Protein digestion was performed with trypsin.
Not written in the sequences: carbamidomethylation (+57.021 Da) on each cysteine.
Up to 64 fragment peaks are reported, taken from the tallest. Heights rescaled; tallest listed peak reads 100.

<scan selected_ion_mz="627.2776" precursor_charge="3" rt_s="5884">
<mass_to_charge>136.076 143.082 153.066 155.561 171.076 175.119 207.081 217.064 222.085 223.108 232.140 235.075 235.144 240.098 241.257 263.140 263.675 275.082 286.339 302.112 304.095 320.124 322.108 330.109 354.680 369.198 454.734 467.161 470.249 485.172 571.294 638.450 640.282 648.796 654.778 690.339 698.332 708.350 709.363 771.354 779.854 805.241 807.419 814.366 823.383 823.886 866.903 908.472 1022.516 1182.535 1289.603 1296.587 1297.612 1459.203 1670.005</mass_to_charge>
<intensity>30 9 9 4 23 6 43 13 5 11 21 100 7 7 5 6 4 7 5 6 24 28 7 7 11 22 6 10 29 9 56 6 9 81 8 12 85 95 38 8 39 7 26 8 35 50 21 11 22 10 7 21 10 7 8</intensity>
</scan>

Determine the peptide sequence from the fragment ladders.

Neutral mass 1878.811 Da (precursor m/z 627.2776, 3+).

y ladder as read from the C-terminus, with water plus a proton (19.018) as the base:
y1 175.119: +156.101 = R
y2 232.140: +57.021 = G
y3 369.198: +137.058 = H
y4 470.249: +101.051 = T
y5 571.294: +101.045 = T
y6 708.350: +137.056 = H
y7 807.419: +99.069 = V
y8 908.472: +101.053 = T
y9 1022.516: +114.044 = N
y10 1182.535: +160.019 = C(+57.02)
y11 1296.587: +114.052 = N
From the last y ion to the whole peptide (MH+): 583.23 = residues not identified by this step

b series, read from the N-terminus, beginning at a proton (1.007):
b2 235.075: +234.068 = a gap, perhaps M(+15.99) + S
b3 322.108: +87.033 = S
b4 485.172: +163.064 = Y

From b 485.172, y 1296.587 and the neutral mass: 99.07 = V

Result: (234.068 Da)SYVNCNTVHTTHGR, incomplete where a mass is shown.

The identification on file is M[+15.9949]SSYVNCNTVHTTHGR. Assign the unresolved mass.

234.068 = M[+15.9949]S (calculated 234.067)
The whole peptide comes to 1878.810 Da, against 1878.811 measured.

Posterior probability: 99%
Matched peaks: 175.119 = y1, 232.140 = y2, 369.198 = y3, 470.249 = y4, 571.294 = y5, 708.350 = y6, 354.680 = y6(2+), 807.419 = y7, 908.472 = y8, 454.734 = y8(2+), 1022.516 = y9, 1182.535 = y10, 1296.587 = y11, 648.796 = y11(2+), 698.332 = y12(2+), 779.854 = y13(2+), 823.383 = y14(2+), 866.903 = y15(2+), 235.075 = b2, 322.108 = b3, 485.172 = b4, 690.339 = y6-H2O, 640.282 = y11-NH3(2+), 771.354 = y13-NH3(2+), 814.366 = y14-H2O(2+), 171.076 = b2-CH4SO, 217.064 = b2-H2O, 304.095 = b3-H2O, 467.161 = b4-H2O, 207.081 = a2, 235.144 = int YV-CO, 263.140 = int YV, 275.082 = int NC, 136.076 = imm(Y), 823.886 = y14(2+) iso1